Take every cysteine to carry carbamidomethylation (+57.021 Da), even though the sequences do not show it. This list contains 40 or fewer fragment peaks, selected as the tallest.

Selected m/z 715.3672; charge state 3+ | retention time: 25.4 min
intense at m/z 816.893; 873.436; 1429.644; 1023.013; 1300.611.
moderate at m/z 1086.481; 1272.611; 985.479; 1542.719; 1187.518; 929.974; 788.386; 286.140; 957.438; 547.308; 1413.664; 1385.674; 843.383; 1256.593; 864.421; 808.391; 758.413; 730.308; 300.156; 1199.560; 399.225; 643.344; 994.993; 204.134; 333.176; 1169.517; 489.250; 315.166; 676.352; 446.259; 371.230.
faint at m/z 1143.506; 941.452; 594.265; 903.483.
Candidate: VGELIGGSQREDNLETLEGK
Estimated confidence: almost certain, 99%
Modified residues: none
Calculated monoisotopic mass: 2143.0757 Da
Share of listed intensity explained: 52%
Backbone bonds with an ion: 11 of 19
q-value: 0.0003
Observed mass: 2143.080 Da
Order taken from the database: G2-E3, G7-D12, N13-L14, G19-K20
Assigned peaks:
| m/z | ion |
|---|---|
| 816.893 | y15^2 |
| 873.436 | y16^2 |
| 1023.013 | y19^2 |
| 929.974 | y17^2 |
| 788.386 | y14^2 |
| 286.140 | b3 |
| 547.308 | y5 |
| 864.421 | y16-H2O^2 |
| 808.391 | y15-NH3^2 |
| 300.156 | internal GEL |
| 399.225 | b4 |
| 204.134 | y2 |
| 333.176 | y3 |
| 315.166 | y3-H2O |
| 676.352 | y6 |
| 446.259 | y4 |
| 371.230 | a4 |
| 903.483 | y8 |

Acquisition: This one is from Polytomella sp. SAG 198.80. Recorded for this sample: strain: SAG 198.80; material: cells; medium: HBP medium with butyrate (1 gC/L); time: exponential growth phase. Proteins were cut into peptides with trypsin. The spectra were recorded on Q Exactive HF.